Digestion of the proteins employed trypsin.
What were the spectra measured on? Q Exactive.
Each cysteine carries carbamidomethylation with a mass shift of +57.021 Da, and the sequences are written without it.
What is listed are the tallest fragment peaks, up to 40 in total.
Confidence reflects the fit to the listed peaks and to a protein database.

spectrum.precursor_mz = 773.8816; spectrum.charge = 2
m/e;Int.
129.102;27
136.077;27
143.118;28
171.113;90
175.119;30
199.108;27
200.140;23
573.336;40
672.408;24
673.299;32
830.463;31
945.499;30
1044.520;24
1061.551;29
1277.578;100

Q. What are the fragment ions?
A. 175.119 -> y1 +R; 573.336 -> y5; 672.408 -> y6 +V; 945.499 -> y9 +DGT; 1277.578 -> y12 +GCD; 171.113 -> b2 +VA; 143.118 -> a2

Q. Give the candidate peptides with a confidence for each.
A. VAVGCDDGTVGLLDR [high]

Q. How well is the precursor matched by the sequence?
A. That is an error of +1.9 ppm, since the calculated m/z is 773.8801.